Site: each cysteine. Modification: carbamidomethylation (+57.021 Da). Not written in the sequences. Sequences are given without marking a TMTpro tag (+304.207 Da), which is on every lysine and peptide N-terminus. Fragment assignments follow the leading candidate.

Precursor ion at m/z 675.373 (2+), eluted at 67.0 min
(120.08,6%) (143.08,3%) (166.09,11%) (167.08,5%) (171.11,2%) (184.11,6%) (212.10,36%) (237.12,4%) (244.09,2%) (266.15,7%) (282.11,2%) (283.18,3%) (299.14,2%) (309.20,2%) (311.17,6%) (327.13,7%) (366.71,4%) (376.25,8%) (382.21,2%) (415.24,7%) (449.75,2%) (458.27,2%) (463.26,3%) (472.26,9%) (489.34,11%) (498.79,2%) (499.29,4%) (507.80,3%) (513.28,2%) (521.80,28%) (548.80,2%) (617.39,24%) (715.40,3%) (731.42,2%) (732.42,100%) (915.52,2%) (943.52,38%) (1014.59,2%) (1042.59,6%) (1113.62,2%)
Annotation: y1 +F = 166.09; y2 +A = 237.12; b1 +A = 376.25; b2 +L = 489.34; b3 +Q = 617.39; b4 +D = 732.42; b6 +PN = 943.52; b7 +V = 1042.59; b8 +A = 1113.62; b4-NH3 = 715.40; a6 = 915.52; a7 = 1014.59; internal AA = 143.08; internal VA = 171.11; internal PN-CO = 184.11; internal PN = 212.10; internal QD = 244.09; internal PNV = 311.17; internal DPN = 327.13; internal PNVA = 382.21; F immonium = 120.08
Assignment: ALQDPNVAAF, probability 0.99
Chemical formula: C55[13C]7H97N13[15N]2O18
Backbone bonds with an ion: 8 of 9
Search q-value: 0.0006
Observed mass: 1348.731 Da

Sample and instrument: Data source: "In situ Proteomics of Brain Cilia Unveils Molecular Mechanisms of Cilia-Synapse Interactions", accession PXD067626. Origin (species): Mus musculus. Recorded for this sample: extract: streptavidin-enriched biotinylated proteins; fraction: fraction 4. Proteolytic enzyme: trypsin. Fragmentation: HCD.